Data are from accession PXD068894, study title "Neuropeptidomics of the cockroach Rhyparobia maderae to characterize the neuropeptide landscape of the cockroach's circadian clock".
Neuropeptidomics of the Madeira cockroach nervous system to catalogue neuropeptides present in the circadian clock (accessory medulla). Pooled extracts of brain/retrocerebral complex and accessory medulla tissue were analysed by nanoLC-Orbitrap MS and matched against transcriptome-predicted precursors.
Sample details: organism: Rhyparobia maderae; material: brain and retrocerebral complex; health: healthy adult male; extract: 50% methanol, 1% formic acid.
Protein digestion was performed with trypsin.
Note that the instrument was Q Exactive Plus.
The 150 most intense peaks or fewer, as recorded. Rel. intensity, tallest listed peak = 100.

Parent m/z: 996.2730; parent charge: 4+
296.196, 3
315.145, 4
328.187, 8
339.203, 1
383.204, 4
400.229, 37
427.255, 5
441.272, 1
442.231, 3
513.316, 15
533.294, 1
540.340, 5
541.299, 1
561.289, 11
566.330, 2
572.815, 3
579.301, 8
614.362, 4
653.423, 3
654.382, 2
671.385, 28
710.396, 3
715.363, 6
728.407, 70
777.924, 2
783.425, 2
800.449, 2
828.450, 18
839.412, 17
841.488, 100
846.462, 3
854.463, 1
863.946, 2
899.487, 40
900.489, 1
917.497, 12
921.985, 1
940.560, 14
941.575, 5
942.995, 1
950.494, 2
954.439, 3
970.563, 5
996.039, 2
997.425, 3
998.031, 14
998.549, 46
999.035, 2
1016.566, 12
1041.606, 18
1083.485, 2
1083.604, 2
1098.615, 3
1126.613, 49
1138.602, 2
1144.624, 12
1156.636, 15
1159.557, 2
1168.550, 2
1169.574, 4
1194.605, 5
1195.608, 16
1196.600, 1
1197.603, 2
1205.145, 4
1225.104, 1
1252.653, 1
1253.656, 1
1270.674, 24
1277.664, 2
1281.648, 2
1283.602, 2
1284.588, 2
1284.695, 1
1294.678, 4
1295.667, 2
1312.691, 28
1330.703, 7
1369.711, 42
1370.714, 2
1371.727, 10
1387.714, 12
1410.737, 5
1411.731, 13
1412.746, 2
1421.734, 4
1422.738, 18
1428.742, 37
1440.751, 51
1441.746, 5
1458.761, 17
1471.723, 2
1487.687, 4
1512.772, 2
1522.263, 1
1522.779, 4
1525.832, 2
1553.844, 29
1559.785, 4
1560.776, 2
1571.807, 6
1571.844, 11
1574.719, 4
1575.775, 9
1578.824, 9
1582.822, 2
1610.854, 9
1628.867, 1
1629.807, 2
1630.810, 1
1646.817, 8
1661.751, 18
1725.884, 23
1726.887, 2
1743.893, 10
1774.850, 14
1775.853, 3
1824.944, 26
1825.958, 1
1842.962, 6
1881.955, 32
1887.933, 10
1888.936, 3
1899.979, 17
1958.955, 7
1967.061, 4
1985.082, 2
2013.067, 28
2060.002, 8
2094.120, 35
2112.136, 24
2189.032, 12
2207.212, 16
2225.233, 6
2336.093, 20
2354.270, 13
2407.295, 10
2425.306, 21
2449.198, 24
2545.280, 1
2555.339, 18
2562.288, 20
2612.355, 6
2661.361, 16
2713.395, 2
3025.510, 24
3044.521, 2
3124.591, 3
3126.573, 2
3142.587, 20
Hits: not identified
Observed mass: 3981.063 Da